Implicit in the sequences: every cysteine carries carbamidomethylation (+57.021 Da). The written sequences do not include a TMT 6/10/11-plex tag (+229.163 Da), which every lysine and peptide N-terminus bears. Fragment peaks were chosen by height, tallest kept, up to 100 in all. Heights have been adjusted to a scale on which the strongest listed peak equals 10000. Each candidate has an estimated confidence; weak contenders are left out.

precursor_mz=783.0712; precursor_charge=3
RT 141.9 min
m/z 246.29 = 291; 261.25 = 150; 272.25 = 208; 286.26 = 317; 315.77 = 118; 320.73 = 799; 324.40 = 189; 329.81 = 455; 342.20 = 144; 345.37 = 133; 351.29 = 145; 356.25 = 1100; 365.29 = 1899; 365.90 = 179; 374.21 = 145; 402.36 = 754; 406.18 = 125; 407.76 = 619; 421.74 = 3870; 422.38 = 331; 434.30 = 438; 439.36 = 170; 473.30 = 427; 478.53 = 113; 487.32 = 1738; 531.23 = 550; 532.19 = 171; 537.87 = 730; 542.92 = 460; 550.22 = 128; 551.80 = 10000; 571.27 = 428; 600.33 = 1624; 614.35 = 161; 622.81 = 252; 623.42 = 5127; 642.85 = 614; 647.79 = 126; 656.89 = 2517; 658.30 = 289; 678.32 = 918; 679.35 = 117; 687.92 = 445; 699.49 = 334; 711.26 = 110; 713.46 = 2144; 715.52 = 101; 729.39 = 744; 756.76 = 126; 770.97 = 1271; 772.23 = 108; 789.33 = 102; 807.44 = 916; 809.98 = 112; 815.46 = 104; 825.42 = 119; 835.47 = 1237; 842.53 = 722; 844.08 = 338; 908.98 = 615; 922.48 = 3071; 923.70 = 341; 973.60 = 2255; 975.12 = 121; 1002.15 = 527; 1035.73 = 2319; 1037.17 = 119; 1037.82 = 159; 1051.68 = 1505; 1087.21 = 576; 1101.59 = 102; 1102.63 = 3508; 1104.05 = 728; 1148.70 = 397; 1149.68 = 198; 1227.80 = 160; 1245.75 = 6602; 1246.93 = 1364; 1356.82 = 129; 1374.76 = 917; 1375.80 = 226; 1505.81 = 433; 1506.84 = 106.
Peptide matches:
- GFHSALMEPILDEFEGVAR	99%
Modified residues: only the fixed ones
Chemical formula: C103[13C]4H164N25[15N]O31S
Error: +1.6 ppm
Bonds covered: 17 of 18
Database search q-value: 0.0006
Species: Paratrimastix pyriformis
Termini: one end was not made by the enzyme
Stretches of unproven order: G1-F2
Fragment assignments:
y2 246.29
b3^2 286.26
b4^2 329.81
b5-H2O^2 356.25
b5^2 365.29
y4 402.36
b6^2 421.74
b2 434.30
b7^2 487.32
y5 531.23
y5 iso1 532.19
b8^2 551.80
b3 571.27
b9^2 600.33
y11^2 623.42
b10^2 656.89
b4 658.30
y6 678.32
y6 iso1 679.35
b11^2 713.46
b5 729.39
b12^2 770.97
y7 807.44
b13^2 835.47
b6 842.53
b14^2 908.98
y8 922.48
b7 or b15^2 973.60
b16^2 1002.15
y9 1035.73
b17^2 1051.68
b18^2 1087.21
b8 1102.63
y10 1148.70
y10 iso1 1149.68
y11 1245.75
y11 iso1 1246.93
y12 1374.76
y12 iso1 1375.80
y13 1505.81
y13 iso1 1506.84

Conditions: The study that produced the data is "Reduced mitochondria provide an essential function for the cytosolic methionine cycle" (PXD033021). The biological material was derived from Paratrimastix pyriformis. Conditions of this sample: material: cells; tmt channels: differential centrifugation subcellular fractions (LOPIT). Protease: trypsin. Fragment spectra were generated by CID and measured on Orbitrap Fusion. Fragment m/z values are accurate only to about 0.5.